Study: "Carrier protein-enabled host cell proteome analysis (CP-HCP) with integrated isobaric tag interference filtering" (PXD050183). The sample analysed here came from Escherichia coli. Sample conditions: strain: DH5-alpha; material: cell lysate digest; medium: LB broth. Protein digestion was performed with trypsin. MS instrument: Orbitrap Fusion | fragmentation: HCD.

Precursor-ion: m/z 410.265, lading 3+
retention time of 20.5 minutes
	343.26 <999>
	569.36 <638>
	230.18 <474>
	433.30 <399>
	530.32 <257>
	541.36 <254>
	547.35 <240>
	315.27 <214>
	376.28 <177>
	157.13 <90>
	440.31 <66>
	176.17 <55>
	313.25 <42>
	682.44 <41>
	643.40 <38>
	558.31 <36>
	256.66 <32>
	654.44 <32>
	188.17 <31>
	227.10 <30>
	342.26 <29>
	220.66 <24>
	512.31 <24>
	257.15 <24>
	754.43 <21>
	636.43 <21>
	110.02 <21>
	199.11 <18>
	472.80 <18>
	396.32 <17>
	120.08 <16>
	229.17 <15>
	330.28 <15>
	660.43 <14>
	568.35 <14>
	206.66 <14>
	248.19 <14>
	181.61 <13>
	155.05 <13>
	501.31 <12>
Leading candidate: (+229.16)-LPELNGK(+229.16) (very strong, 99%)
Theoretical neutral mass: 1227.7593 Da
Share of listed intensity explained: 75%
Bond coverage: 6 of 6
Protein match: Glyceraldehyde-3-phosphate dehydrogenase A (gapA, P0A9B4)
Location: 219-225
Precursor neutral mass: 1227.773 Da
Peptide ends: one end was not made by the enzyme
Order not shown by the fragments: none
Fragment assignments: 376.28 is y1, 433.30 is y2, 547.35 is y3, 660.43 is y4, 343.26 is b1, 440.31 is b2, 569.36 is b3, 682.44 is b4, 530.32 is y3-17, 643.40 is y4-17, 315.27 is a1, 541.36 is a3, 654.44 is a4